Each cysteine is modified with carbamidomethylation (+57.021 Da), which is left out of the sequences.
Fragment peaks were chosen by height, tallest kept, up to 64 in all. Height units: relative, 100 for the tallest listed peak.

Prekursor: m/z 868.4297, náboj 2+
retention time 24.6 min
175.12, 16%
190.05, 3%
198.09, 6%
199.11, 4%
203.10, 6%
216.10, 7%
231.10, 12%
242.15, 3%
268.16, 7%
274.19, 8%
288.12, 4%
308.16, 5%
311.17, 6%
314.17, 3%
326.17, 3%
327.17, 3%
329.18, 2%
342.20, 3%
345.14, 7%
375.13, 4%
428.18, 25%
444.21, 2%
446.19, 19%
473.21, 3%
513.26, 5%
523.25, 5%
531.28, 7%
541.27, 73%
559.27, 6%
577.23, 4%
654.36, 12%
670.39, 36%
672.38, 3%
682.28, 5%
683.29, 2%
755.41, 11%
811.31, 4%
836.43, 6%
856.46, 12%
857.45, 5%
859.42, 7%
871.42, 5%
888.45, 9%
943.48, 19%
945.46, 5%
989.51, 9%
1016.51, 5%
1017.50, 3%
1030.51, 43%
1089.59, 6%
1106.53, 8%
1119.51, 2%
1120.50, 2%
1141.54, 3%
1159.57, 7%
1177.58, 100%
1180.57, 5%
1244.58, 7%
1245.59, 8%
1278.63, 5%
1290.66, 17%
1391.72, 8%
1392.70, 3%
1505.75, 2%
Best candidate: TENTIFSSTTLPRPGD (confidence 0.99)
Calculated monoisotopic mass: 1734.8424 Da | Explained intensity: 65% | Protein: B-cell lymphoma/leukemia 10 (BCL10, O95999) | Location: 182-197 | Taxon: Homo sapiens
Marked peaks:
198.09: internal NT-H2O
203.10: a(2)
216.10: internal NT
231.10: b(2)
288.12: y(3)
311.17: internal NTI-H2O
329.18: internal NTI
345.14: b(3)
428.18: b(4)-H2O
444.21: y(4)
446.19: b(4)
531.28: a(5)
541.27: y(5)
559.27: b(5)
654.36: y(6)
755.41: y(7)
856.46: y(8)
859.42: p-H2O++
943.48: y(9)
1030.51: y(10)
1159.57: y(11)-H2O
1177.58: y(11)
1290.66: y(12)
1391.72: y(13)
1505.75: y(14)

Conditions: Species of origin: Homo sapiens. Sample details: run type: fraction series; strain: Jurkat; material: cell lysate; extract: ubiquitinated peptides (COFRADIC enrichment); method: Q Exactive. The fragments were produced by HCD.